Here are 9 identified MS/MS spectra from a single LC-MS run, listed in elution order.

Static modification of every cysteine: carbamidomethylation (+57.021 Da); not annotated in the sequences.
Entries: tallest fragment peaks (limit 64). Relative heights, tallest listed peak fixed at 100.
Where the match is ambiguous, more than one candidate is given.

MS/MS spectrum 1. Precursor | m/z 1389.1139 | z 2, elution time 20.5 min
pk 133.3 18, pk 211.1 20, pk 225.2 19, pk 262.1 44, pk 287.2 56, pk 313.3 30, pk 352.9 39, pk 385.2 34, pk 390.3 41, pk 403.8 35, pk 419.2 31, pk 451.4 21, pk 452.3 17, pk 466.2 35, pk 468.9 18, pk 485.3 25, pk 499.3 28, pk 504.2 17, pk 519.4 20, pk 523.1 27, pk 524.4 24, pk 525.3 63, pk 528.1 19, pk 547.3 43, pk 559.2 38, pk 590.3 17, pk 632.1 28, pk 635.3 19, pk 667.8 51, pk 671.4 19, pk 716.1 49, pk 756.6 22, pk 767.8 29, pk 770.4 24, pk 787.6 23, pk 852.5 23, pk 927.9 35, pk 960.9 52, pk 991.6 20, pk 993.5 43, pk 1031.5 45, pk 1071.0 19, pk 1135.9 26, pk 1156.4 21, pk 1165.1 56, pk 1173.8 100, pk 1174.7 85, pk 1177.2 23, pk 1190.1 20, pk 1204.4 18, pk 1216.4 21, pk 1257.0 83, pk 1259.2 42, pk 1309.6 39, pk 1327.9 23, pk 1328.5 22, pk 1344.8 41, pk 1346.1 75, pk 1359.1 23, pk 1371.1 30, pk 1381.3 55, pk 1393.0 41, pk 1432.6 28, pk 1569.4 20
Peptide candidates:
#1 SGTADSTGPNDAGSGASPGAAGSGPTSGDKSR: high
Monoisotopic mass: 2776.2132 Da
Taxon: Methylorubrum extorquens
Peaks accounted for:
| m/z | ion |
|---|---|
| 262.1 | y2 |
| 390.3 | y3 |
| 991.6 | y10 |
| 1344.8 | y15 |
| 852.5 | y20^2+ |
| 1173.8 | y27^2+ |
| 519.4 | b6 |
| 1328.5 | b16-18 |

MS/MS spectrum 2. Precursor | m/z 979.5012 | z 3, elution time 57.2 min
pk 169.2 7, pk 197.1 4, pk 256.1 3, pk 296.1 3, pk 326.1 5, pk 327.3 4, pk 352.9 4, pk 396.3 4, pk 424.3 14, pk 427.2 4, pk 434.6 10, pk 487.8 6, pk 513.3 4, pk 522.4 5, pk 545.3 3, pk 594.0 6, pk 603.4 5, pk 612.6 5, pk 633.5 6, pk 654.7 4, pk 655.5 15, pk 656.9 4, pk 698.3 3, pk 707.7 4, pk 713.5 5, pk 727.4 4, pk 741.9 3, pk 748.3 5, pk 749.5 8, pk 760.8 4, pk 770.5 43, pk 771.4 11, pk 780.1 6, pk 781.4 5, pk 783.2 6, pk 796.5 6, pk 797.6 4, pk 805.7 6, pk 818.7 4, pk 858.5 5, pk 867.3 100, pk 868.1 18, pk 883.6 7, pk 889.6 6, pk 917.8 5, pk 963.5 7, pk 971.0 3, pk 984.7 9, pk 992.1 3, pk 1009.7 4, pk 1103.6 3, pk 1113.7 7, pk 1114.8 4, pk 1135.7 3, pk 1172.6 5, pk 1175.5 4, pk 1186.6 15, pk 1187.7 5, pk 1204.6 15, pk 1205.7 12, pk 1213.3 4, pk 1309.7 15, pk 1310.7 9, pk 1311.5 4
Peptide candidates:
#1 SQGPNHQGPVTTPPTGAPVETLPENIAAR: high
Monoisotopic mass: 2935.4788 Da
Peaks accounted for:
| m/z | ion |
|---|---|
| 770.5 | y7 |
| 883.6 | y8 |
| 984.7 | y9 |
| 1113.7 | y10 |
| 1309.7 | y12 |
| 867.3 | y17^2+ |
| 917.8 | y18^2+ |
| 749.5 | b7 |
| 1103.6 | b11 |
| 1204.6 | b12 |
| 1186.6 | b12-18 |
| 655.5 | y12^2+ or y6-18 |
| 771.4 | y7 isotope |
| 1114.8 | y10 isotope |
| 1205.7 | b12 isotope |

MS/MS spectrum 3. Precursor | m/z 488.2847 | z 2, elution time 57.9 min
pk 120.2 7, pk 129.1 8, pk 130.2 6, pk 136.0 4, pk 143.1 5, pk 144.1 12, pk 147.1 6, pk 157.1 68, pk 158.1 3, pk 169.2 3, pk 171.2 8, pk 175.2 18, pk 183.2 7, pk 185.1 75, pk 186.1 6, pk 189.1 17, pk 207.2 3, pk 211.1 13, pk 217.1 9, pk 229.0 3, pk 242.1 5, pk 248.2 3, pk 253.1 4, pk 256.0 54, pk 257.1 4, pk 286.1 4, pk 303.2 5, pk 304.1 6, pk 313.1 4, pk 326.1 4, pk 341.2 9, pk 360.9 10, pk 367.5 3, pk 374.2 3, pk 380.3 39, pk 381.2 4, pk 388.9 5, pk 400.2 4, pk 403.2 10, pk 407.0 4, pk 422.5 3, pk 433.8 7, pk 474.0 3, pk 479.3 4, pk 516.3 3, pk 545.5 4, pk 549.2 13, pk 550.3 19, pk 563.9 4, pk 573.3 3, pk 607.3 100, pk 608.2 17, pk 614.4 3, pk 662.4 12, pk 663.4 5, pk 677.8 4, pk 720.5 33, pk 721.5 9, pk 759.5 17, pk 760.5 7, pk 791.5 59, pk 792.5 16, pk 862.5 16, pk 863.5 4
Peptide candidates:
#1 LAALGFVER: very high
Monoisotopic mass: 974.5549 Da
Peaks accounted for:
| m/z | ion |
|---|---|
| 175.2 | y1 |
| 304.1 | y2 |
| 403.2 | y3 |
| 550.3 | y4 |
| 607.3 | y5 |
| 720.5 | y6 |
| 360.9 | y6^2+ |
| 791.5 | y7 |
| 862.5 | y8 |
| 185.1 | b2 |
| 256.0 | b3 |
| 573.3 | b6 |
| 286.1 | y2-18 |
| 157.1 | a2 or y1-18 |
| 479.3 | p-18^2+ |
| 120.2 | Imm-F |
| 608.2 | y5 isotope |
| 721.5 | y6 isotope |
| 792.5 | y7 isotope |
| 863.5 | y8 isotope |

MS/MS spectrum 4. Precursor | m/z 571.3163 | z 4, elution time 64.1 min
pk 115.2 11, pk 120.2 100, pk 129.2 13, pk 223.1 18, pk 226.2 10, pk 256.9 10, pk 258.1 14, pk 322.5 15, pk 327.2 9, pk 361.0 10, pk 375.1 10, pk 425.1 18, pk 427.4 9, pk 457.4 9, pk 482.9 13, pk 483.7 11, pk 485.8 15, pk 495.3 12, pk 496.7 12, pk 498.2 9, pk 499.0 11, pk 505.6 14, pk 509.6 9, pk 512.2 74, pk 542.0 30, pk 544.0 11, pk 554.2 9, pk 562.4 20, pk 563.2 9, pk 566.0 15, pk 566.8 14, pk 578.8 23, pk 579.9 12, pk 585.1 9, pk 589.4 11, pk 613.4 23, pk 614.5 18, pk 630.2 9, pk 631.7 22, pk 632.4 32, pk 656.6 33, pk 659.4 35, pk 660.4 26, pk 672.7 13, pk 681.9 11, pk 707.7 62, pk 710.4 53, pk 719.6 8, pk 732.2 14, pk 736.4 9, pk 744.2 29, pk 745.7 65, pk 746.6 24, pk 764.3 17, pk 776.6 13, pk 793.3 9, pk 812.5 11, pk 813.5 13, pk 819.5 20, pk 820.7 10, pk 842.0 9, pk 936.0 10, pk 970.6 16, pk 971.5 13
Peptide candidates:
#1 RAVANFPITGVSVGHYPELVR: very high
Monoisotopic mass: 2281.2331 Da
Peaks accounted for:
| m/z | ion |
|---|---|
| 613.4 | y5 |
| 457.4 | y7^2+ |
| 578.8 | y10^2+ |
| 707.7 | y13^2+ |
| 764.3 | y14^2+ |
| 812.5 | y15^2+ |
| 542.0 | y15^3+ |
| 327.2 | b3 |
| 512.2 | b5 |
| 256.9 | b5^2+ |
| 659.4 | b6 |
| 495.3 | b5-17 |
| 485.8 | b9^2+ or y8^2+ |
| 656.6 | y12^2+ or b13^2+ |
| 970.6 | y8 or b9 |
| 120.2 | Imm-F |

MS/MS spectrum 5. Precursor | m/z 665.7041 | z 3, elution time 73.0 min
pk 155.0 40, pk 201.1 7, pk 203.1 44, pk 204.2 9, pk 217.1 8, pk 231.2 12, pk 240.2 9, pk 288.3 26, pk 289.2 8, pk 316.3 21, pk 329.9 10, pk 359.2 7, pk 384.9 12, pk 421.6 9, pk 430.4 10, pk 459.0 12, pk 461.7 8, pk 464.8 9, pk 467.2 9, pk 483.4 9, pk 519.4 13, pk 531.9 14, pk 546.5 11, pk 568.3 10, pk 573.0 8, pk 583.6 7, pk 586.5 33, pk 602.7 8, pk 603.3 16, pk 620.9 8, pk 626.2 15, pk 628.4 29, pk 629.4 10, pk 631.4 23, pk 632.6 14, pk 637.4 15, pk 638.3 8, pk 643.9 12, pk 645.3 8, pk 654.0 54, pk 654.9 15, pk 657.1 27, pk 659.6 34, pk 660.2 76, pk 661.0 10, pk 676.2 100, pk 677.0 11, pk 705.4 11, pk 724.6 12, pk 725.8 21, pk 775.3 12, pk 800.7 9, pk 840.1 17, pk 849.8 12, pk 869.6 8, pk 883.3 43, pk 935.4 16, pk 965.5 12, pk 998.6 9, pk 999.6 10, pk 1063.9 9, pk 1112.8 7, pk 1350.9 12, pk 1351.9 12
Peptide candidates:
#1 VMSEVVPAAIEKLPQDLR: high
Monoisotopic mass: 1994.0870 Da
Taxon: Methylorubrum extorquens
Peaks accounted for:
| m/z | ion |
|---|---|
| 288.3 | y2 |
| 628.4 | y5 |
| 869.6 | y7 |
| 998.6 | y8 |
| 1350.9 | y12 |
| 676.2 | y12^2+ |
| 725.8 | y13^2+ |
| 775.3 | y14^2+ |
| 883.3 | y16^2+ |
| 231.2 | b2 |
| 645.3 | b6 |
| 203.1 | a2 |
| 659.6 | p-18^3+ |
| 629.4 | y5 isotope |
| 1351.9 | y12 isotope |

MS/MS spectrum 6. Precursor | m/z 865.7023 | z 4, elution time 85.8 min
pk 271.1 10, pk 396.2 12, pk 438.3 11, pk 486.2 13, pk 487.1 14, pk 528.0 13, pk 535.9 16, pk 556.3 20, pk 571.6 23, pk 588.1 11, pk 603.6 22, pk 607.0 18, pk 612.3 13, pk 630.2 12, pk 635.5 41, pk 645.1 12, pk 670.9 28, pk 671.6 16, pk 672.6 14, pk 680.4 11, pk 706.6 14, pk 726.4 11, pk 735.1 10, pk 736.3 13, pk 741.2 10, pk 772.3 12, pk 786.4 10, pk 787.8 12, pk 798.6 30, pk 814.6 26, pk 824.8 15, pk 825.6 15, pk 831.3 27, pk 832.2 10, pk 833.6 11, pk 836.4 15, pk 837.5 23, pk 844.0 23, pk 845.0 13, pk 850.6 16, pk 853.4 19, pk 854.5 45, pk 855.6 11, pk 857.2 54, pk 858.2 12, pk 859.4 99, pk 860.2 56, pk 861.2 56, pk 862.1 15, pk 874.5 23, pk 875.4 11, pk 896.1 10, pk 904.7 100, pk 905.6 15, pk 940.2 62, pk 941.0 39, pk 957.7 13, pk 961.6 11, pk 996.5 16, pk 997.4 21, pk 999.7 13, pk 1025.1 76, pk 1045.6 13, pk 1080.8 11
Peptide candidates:
#1 VALVNDYVPVAAGAAGIAPDDLTPIGPSRGDASGPR: high
Monoisotopic mass: 3458.7794 Da
Peaks accounted for:
| m/z | ion |
|---|---|
| 487.1 | y5 |
| 999.7 | y10 |
| 904.7 | y18^2+ |
| 940.2 | y19^2+ |
| 996.5 | y20^2+ |
| 1025.1 | y21^2+ |
| 612.3 | b6 |
| 874.5 | b8 |
| 635.5 | b13^2+ |
| 861.2 | p-18^4+ |
| 875.4 | b8 isotope |

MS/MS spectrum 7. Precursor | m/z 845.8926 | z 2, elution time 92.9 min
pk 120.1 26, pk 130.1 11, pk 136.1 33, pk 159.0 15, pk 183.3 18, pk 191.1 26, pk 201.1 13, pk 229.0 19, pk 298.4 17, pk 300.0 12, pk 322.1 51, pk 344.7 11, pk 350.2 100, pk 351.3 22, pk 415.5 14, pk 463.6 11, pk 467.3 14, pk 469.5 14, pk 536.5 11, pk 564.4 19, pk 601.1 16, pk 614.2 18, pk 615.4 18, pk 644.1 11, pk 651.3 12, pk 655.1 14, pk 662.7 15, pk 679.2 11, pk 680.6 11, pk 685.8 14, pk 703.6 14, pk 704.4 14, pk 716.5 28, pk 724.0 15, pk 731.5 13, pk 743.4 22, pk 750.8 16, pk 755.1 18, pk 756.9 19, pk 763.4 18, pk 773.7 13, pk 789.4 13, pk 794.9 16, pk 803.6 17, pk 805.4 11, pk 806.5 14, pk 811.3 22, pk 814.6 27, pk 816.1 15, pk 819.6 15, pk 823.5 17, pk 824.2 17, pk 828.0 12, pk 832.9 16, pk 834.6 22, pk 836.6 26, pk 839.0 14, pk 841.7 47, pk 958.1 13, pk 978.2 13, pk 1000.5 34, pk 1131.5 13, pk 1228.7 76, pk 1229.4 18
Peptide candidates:
#1 YWIPMWYSPEYR: very high
Monoisotopic mass: 1689.7650 Da
Peaks accounted for:
| m/z | ion |
|---|---|
| 467.3 | y3 |
| 564.4 | y4 |
| 651.3 | y5 |
| 814.6 | y6 |
| 1000.5 | y7 |
| 1131.5 | y8 |
| 1228.7 | y9 |
| 350.2 | b2 |
| 322.1 | a2 |
| 159.0 | Imm-W |
| 351.3 | b2 isotope |

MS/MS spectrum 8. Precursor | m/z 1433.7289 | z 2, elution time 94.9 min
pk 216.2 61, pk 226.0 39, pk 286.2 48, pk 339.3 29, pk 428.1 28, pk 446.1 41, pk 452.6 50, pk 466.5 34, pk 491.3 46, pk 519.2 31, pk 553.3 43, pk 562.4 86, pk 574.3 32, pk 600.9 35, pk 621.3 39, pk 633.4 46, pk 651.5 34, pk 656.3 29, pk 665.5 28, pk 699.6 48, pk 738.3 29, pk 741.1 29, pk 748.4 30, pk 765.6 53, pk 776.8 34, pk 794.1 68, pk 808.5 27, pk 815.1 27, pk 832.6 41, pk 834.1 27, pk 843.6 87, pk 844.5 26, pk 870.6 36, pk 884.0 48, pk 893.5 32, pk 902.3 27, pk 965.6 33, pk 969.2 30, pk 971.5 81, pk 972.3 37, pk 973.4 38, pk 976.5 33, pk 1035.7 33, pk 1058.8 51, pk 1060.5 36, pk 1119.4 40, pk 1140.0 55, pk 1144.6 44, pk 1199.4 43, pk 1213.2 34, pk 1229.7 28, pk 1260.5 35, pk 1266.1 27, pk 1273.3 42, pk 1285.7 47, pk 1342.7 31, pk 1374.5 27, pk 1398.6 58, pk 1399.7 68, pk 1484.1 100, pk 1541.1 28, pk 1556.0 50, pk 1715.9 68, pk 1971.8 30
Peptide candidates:
#1 TNETPQILASGDVAAIGAWQPIAGQAMR: high
Monoisotopic mass: 2865.4443 Da
Peaks accounted for:
| m/z | ion |
|---|---|
| 562.4 | y5 |
| 633.4 | y6 |
| 843.6 | y8 |
| 971.5 | y9 |
| 1285.7 | y12 |
| 1398.6 | y13 |
| 216.2 | b2 |
| 446.1 | b4 |
| 1374.5 | y27-18^2+ |
| 428.1 | b4-18 |
| 844.5 | y8 isotope |
| 972.3 | y9 isotope |

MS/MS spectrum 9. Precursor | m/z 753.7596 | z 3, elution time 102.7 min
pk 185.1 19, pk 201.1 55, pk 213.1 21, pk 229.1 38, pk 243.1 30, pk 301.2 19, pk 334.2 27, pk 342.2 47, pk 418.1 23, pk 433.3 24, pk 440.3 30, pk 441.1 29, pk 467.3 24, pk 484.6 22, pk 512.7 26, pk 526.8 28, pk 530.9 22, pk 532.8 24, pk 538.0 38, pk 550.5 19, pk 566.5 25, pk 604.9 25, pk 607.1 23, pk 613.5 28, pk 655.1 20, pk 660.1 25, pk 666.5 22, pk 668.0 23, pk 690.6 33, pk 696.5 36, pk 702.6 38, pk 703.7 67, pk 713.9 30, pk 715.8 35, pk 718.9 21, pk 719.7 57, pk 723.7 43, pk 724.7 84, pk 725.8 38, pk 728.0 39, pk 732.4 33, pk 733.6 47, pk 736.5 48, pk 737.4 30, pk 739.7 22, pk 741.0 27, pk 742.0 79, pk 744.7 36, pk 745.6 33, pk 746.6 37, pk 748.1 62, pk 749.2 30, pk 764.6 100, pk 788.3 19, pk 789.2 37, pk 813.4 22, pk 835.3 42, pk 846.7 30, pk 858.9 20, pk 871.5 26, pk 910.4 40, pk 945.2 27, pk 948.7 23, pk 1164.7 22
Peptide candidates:
#1 EVLVIELEGLESLAPHEILR: very high
Monoisotopic mass: 2258.2522 Da
Taxon: Methylorubrum extorquens
Peaks accounted for:
| m/z | ion |
|---|---|
| 334.2 | y5^2+ |
| 764.6 | y6 |
| 835.3 | y7 |
| 948.7 | y8 |
| 1164.7 | y10 |
| 668.0 | y12^2+ |
| 732.4 | y13^2+ |
| 789.2 | y14^2+ |
| 910.4 | y16^2+ |
| 607.1 | y16^3+ |
| 229.1 | b2 |
| 342.2 | b3 |
| 201.1 | a2 |

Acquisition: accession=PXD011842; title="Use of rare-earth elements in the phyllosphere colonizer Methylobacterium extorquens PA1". Sample source (organism): Methylorubrum extorquens PA1. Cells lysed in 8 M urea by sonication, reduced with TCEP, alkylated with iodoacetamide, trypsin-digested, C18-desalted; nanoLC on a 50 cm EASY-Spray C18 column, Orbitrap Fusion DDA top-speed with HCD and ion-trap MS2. Conditions of this sample: strain: PA1; material: bacterial cells; setting: in planta (Arabidopsis thaliana phyllosphere). Digested with trypsin. Instrument used: Orbitrap Fusion. Fragmentation used: HCD. The fragment scans are low resolution (about ±0.5 m/z).